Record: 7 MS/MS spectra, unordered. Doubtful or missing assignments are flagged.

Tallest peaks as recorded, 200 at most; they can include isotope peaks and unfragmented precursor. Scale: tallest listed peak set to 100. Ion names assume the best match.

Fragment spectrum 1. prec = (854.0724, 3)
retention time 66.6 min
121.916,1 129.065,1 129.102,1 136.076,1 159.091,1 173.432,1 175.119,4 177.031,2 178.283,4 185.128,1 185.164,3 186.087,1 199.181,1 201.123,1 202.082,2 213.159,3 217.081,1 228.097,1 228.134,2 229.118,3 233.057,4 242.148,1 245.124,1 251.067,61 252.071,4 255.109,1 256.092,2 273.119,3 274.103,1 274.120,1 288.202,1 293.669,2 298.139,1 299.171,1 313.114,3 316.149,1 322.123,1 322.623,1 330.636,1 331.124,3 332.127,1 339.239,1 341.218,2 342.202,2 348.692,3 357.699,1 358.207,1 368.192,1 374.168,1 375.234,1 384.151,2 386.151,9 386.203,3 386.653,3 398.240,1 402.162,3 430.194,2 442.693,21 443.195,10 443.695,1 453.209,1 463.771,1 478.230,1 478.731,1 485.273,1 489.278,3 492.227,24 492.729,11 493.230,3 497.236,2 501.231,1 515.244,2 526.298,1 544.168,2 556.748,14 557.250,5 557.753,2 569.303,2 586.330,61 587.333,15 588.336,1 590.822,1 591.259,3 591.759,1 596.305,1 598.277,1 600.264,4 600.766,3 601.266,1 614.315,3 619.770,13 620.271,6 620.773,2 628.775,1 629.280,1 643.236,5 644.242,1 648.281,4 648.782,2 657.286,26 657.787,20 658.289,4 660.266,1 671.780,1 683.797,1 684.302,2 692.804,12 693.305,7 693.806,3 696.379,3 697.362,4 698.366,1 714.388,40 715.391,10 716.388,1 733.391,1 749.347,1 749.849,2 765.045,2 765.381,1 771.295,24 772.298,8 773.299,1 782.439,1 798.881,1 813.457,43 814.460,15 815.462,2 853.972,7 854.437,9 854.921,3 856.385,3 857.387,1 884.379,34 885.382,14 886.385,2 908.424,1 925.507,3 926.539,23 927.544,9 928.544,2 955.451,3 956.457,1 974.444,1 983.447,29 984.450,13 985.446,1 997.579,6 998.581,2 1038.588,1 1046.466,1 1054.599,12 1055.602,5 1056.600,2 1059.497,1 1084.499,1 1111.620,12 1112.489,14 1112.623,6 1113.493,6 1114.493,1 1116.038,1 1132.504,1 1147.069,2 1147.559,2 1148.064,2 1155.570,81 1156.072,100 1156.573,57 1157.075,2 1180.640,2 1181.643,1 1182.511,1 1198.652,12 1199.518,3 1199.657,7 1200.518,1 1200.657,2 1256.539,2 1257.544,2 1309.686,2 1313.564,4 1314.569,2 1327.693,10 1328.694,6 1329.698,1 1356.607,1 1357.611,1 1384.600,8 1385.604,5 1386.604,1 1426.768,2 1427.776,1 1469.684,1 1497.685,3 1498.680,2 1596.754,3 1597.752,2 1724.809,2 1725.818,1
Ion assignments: nothing assigned
Proposed sequence: not identified

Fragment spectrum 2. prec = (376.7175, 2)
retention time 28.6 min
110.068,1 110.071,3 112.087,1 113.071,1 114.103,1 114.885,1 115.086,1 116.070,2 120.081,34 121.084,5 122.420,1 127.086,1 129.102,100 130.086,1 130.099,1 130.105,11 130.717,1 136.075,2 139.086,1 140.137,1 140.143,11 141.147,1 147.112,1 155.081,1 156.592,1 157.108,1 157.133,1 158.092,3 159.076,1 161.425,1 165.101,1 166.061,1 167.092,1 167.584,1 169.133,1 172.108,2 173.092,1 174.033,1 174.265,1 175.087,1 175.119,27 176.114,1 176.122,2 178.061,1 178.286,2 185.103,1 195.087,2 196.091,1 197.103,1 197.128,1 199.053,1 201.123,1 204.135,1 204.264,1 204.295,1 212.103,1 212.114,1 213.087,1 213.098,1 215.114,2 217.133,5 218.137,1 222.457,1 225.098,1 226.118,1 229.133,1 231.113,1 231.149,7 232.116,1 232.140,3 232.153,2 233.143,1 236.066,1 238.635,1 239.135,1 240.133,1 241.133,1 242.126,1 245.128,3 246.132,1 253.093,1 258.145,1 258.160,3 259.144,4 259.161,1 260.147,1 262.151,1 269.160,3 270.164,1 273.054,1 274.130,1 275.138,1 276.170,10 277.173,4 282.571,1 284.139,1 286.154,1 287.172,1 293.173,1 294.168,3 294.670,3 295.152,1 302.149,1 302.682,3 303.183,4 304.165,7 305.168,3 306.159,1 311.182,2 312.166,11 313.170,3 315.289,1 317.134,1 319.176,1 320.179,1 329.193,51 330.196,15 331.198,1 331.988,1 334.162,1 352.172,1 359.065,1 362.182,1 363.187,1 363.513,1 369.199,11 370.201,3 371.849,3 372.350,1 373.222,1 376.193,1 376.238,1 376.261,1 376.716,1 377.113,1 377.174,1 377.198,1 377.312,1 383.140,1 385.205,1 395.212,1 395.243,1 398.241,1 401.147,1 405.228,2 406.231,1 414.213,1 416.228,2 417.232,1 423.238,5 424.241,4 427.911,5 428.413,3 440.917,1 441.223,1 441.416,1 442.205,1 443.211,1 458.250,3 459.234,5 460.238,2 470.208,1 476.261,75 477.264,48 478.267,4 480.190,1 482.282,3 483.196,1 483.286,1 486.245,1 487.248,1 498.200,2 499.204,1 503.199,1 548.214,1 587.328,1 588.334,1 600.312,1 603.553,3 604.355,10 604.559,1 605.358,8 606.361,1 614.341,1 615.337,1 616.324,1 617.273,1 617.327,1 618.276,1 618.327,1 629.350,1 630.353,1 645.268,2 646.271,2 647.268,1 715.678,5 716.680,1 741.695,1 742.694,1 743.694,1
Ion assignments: nothing assigned
Proposed sequence: no confident match

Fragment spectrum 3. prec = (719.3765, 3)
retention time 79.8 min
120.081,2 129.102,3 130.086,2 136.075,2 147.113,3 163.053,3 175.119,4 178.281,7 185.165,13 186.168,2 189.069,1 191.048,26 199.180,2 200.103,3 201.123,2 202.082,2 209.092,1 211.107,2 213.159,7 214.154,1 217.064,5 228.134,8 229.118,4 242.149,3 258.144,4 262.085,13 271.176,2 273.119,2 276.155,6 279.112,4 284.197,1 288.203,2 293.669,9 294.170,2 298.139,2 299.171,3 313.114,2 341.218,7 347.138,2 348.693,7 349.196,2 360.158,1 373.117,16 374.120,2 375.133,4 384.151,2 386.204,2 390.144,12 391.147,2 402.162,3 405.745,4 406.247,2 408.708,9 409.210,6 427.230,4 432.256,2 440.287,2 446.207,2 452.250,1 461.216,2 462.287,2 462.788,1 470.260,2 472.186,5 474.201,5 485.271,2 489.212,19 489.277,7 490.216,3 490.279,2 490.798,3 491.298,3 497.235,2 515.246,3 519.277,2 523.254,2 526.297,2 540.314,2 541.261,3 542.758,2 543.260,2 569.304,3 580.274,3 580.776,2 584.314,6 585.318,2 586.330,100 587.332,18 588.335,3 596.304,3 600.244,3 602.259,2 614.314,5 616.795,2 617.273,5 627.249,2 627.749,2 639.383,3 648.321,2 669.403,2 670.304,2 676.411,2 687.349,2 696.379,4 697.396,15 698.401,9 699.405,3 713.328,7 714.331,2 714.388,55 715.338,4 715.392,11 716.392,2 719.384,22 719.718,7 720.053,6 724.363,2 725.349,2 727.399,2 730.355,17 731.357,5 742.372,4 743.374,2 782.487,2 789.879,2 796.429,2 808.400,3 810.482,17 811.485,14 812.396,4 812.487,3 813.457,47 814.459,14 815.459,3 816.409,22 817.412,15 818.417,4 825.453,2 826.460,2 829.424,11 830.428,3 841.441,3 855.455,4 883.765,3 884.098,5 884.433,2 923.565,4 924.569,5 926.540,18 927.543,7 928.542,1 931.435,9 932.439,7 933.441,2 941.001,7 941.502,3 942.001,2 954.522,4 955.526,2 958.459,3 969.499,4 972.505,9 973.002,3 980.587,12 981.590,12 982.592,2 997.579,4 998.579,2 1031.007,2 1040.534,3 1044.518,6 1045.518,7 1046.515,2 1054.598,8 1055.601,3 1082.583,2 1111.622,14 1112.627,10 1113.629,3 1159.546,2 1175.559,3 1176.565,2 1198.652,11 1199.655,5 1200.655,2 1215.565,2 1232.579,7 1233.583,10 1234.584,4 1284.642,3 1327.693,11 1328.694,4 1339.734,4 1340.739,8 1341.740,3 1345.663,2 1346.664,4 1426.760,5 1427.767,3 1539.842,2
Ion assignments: nothing assigned
Proposed sequence: unassigned

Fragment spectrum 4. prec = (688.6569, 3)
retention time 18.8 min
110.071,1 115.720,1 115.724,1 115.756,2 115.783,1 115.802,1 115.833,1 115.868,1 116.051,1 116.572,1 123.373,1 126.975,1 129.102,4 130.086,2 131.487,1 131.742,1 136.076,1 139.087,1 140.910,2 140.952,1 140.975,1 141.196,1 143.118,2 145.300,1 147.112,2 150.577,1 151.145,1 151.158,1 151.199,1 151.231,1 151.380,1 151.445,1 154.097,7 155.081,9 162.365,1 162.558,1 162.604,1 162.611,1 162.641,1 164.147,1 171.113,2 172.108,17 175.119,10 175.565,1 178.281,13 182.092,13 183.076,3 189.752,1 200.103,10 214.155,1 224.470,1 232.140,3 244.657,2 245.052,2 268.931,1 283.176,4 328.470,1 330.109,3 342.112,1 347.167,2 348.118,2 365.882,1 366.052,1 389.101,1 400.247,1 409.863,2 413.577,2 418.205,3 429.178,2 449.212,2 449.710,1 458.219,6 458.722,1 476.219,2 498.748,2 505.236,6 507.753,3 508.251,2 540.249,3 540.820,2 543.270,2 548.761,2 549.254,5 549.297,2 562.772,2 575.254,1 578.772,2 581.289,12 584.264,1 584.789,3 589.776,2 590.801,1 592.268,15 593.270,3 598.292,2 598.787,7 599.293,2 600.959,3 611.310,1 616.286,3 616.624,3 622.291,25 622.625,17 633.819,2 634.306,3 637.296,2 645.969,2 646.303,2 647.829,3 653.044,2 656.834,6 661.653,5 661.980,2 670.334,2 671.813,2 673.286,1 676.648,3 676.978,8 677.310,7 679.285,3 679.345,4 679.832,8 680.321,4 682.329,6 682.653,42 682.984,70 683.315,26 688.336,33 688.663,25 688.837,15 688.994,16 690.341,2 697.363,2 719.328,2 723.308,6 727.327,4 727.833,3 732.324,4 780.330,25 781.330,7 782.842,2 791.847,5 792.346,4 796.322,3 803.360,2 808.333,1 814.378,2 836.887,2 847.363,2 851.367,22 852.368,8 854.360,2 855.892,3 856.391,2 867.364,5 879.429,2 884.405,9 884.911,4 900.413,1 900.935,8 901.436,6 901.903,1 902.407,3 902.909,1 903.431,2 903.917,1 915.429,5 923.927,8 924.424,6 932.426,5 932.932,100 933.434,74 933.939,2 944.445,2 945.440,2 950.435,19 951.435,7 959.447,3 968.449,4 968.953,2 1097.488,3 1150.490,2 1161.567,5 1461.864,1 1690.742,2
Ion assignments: nothing assigned
Proposed sequence: no peptide assigned

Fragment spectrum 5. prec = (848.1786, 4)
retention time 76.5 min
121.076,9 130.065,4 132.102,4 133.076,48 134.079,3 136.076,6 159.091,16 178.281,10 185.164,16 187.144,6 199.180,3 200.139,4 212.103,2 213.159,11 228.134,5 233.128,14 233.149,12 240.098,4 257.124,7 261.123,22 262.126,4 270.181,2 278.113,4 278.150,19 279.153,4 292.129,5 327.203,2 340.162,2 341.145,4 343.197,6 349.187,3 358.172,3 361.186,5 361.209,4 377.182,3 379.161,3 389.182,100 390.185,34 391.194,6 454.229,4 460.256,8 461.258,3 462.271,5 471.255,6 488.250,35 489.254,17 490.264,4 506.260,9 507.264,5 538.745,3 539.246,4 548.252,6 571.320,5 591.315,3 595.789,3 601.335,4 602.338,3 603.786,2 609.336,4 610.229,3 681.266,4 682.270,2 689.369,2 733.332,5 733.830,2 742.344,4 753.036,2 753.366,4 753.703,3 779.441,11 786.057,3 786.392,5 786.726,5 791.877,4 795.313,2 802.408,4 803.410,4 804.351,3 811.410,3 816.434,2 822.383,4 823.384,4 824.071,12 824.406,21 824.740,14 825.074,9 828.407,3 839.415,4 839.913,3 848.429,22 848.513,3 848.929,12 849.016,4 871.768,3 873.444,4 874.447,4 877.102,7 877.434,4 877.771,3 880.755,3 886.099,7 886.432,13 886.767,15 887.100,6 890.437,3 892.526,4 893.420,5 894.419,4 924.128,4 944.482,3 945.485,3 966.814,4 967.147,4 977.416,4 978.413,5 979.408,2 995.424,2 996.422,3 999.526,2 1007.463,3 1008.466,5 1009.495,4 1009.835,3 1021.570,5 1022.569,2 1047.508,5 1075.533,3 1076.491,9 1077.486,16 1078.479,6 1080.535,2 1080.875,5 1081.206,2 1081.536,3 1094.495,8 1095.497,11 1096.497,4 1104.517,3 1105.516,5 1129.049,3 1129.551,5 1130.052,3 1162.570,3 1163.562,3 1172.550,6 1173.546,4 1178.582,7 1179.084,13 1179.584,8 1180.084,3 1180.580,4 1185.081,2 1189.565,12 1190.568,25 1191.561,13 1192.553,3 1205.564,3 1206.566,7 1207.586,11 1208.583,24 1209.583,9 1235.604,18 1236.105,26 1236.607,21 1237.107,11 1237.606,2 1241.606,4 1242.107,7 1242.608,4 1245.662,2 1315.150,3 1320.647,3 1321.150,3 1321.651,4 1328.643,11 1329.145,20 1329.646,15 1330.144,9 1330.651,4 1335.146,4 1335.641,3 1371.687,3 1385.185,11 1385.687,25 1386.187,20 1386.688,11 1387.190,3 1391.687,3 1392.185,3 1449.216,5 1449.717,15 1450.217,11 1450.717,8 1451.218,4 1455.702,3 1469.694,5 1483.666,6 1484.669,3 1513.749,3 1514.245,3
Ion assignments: nothing assigned
Proposed sequence: unknown

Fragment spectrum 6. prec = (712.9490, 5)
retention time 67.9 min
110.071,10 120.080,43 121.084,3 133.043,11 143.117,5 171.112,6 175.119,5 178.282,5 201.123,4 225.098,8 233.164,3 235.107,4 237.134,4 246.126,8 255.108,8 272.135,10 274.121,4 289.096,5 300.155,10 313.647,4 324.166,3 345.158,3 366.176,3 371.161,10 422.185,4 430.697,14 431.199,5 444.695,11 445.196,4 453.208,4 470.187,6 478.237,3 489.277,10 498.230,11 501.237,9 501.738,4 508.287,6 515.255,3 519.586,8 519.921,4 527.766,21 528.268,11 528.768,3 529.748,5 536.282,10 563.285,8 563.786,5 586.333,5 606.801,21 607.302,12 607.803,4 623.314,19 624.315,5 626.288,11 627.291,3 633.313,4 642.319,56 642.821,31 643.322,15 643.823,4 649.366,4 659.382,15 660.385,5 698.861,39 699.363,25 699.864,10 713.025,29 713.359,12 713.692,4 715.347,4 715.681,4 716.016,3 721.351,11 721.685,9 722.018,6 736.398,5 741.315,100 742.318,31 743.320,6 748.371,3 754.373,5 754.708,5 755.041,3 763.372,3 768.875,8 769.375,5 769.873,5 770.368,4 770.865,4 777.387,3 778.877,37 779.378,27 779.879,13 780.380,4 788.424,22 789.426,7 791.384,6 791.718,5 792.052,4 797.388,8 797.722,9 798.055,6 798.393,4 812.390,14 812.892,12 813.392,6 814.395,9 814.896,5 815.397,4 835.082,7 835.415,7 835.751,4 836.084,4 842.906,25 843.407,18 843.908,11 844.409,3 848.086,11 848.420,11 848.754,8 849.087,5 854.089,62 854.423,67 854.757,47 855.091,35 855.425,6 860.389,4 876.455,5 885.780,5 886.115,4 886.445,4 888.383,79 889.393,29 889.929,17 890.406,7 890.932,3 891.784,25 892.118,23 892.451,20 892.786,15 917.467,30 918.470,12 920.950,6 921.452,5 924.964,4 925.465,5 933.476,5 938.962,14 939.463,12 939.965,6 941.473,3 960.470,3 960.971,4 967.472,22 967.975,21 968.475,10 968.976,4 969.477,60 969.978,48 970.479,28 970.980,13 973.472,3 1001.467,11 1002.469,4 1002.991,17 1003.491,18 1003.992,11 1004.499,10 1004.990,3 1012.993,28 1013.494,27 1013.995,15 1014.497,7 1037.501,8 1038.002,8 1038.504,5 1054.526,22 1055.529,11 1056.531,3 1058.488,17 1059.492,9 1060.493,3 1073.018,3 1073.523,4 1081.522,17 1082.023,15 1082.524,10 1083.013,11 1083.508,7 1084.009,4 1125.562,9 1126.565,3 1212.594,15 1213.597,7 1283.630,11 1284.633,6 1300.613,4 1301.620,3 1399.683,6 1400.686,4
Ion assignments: nothing assigned
Proposed sequence: no peptide assigned

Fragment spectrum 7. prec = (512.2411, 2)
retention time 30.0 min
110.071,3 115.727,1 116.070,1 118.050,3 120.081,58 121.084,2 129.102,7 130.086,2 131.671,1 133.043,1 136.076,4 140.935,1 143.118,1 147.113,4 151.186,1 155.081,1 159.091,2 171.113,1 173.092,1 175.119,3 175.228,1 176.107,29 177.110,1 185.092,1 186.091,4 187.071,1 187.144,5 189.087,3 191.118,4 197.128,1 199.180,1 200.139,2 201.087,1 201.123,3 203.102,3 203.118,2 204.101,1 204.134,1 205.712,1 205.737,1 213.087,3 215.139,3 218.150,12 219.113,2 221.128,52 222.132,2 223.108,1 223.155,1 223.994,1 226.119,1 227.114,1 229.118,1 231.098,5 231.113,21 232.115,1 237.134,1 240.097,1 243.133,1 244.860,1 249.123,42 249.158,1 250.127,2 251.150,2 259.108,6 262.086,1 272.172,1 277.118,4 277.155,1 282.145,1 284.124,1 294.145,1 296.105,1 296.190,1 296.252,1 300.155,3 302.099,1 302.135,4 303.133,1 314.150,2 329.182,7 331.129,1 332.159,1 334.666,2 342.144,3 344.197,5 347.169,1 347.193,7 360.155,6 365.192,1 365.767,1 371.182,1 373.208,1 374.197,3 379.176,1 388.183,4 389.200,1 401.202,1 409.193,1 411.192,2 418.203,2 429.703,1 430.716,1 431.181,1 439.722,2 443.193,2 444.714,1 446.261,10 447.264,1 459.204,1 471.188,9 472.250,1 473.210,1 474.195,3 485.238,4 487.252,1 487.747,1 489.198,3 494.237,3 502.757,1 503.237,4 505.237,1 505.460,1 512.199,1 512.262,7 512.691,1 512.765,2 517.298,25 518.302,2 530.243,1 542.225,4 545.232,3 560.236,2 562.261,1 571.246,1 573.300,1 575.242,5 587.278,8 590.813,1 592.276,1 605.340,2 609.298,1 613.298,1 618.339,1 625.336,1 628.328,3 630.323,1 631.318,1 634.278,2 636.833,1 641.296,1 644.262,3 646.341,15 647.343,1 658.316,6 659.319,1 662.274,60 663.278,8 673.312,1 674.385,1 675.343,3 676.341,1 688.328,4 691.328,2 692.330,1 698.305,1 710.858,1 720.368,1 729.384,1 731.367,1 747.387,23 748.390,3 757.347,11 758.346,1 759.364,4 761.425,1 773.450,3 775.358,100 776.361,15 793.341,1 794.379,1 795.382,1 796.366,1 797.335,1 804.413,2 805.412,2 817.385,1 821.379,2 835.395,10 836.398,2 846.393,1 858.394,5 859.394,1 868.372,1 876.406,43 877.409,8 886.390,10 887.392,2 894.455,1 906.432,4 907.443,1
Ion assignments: nothing assigned
Proposed sequence: no reliable match

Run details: Material from Homo sapiens was analysed. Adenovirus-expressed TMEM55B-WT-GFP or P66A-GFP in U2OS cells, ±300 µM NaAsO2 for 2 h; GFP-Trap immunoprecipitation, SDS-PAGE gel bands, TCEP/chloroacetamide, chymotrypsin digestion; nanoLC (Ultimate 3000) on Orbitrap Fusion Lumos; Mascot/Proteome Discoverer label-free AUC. Recorded for this sample: strain: U2OS; material: cells; genotype: overexpression of TMEM55B-GFP; extract: GFP immunoprecipitation, gel bands. Instrument: Orbitrap Fusion Lumos (fragmentation by HCD).